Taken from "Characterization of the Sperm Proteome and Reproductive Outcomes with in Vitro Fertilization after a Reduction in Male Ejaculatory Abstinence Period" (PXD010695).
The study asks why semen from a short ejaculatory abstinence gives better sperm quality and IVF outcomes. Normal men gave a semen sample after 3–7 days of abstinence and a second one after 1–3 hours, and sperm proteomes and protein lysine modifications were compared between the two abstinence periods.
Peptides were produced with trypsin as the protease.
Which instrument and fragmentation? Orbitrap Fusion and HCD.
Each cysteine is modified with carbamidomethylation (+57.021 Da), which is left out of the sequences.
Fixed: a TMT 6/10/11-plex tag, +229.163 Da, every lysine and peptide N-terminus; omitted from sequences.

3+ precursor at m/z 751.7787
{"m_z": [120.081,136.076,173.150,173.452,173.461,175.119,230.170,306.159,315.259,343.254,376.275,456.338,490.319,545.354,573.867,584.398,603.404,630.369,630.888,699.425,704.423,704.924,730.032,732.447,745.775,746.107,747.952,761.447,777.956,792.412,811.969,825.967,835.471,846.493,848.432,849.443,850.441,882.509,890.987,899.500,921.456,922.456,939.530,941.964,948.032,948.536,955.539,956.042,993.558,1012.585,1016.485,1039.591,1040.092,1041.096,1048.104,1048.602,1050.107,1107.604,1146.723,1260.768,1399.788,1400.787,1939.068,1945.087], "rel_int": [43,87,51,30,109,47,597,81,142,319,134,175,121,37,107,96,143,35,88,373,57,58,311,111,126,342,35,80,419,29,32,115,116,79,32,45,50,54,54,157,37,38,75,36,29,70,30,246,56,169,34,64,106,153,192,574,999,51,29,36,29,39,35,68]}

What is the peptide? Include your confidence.
LLQDFFNGKELNK 0.99

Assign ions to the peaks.
whole tag at 230.17, y9^2 at 777.96, b4 at 699.43, parent-17^3 at 746.11, b1 at 343.25, y12^2 at 956.04, b2 at 456.34, y11^2 at 899.50, y3 at 603.40, a1 at 315.26, y1 at 376.28, parent-18^3 at 745.78, y2 at 490.32, y10^2 at 835.47, b10^2 at 825.97, y4 at 732.45, y6^2 at 573.87, b3 at 584.40, y7^2 at 630.89, b9^2 at 761.45, b5 at 846.49, b12^2 at 939.53, y8^2+i at 704.92, y8^2 at 704.42, b6 at 993.56, y11-17^2 at 890.99, b11^2 at 882.51, b7 at 1107.60, imm(F) at 120.08, y5^2 at 545.35, y7 at 1260.77, y6 at 1146.72